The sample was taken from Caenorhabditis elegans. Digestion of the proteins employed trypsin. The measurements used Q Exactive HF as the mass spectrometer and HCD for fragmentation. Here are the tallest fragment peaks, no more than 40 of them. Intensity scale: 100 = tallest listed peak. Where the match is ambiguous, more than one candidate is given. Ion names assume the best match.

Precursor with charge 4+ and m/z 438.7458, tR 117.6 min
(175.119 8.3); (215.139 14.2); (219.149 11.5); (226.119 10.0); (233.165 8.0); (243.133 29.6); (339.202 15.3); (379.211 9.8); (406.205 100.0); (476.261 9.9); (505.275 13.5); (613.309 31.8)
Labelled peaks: 175.119 is y1; 406.205 is y4; 505.275 is y5; 243.133 is b2; 215.139 is a2
Best candidate: LEFLPHHFLLVGSSR
Match confidence: 0.90
Modifications: none
Monoisotopic mass: 1750.9519 Da
Precursor error: +1.3 ppm
Matched intensity: 63%
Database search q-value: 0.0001
Protein match: WD repeat-containing protein 46 (wdr-46, Q19873)
Protein's organism: Caenorhabditis elegans
Precursor neutral mass: 1750.954 Da